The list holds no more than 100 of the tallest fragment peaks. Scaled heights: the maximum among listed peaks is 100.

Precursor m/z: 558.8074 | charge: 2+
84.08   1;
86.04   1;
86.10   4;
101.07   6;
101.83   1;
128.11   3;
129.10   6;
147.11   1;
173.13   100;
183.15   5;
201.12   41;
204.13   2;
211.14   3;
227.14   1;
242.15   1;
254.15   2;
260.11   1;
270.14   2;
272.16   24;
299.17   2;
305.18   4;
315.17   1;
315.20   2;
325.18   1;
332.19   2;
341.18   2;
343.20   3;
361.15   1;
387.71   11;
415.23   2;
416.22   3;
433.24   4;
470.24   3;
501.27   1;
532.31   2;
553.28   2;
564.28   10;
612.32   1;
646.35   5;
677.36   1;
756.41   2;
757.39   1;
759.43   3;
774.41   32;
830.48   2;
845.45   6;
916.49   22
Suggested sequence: TVAAPIMQTGK, probability 99%
Elemental formula: C48H85N13O15S
Cleavages seen: 9 of 10
Observed mass: 1115.600 Da
Explained peaks: imm K-NH3 84.08, imm L/I 86.10, imm Q 101.07, y1-H2O 129.10, y1 147.11, a2 173.13, internal PI-CO 183.15, b2 201.12, y2 204.13, internal PI 211.14, internal VAA 242.15, b3-H2O 254.15, internal MQ 260.11, b3 272.16, y3 305.18, a4 315.20, b4-H2O 325.18, b4 343.20, internal MQT 361.15, y7++ 387.71, y4-H2O 415.23, y4-NH3 416.22, y4 433.24, internal PIMQ 470.24, y5 564.28, y6 677.36, y7-H2O 756.41, y7-NH3 757.39, y7 774.41, y8 845.45, y9 916.49

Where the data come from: Species of origin: Maribacter sp. MAR_2009_72. Enzymatic digestion was performed using trypsin. Instrument = Q Exactive HF; fragmentation = HCD.